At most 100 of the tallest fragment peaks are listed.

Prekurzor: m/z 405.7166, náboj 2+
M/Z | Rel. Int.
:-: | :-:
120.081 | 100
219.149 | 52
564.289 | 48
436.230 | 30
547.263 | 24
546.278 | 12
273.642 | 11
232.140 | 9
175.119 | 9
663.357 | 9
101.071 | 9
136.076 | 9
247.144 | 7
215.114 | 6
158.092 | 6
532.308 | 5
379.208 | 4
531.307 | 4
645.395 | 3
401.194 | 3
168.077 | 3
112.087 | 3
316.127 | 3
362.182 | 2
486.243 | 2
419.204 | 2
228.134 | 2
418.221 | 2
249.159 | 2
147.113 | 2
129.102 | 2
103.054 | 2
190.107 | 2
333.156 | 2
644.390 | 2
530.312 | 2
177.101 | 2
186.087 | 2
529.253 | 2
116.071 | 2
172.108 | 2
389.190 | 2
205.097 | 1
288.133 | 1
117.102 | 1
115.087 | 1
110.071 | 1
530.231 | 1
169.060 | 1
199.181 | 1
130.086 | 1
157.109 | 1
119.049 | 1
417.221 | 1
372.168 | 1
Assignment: FVQGFGR, confident
Modified residues: none
Precursor mass error: +0.3 ppm
Backbone bonds with an ion: 6 of 6
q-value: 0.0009
Observed mass: 809.419 Da
Cleavage: one end was not made by the enzyme
Stretches of unproven order: none
Peak identities: 120.081 (immonium F), 219.149 (a(2)), 564.289 (y(5)), 436.230 (y(4)), 547.263 (y(5)-17), 232.140 (y(2)), 175.119 (y(1)), 663.357 (y(6)), 101.071 (immonium Q), 247.144 (b(2)), 215.114 (y(2)-17), 158.092 (y(1)-17), 379.208 (y(3)), 112.087 (immonium R-17), 362.182 (y(3)-17), 419.204 (y(4)-17), 228.134 (internal VQ), 418.221 (y(4)-18), 333.156 (internal QGF), 177.101 (internal GF-28), 186.087 (internal QG), 205.097 (internal GF), 157.109 (y(1)-18)

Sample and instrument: This sample is of Drosophila melanogaster origin. Proteolytic enzyme: trypsin. Instrument and fragmentation method: Q Exactive, HCD.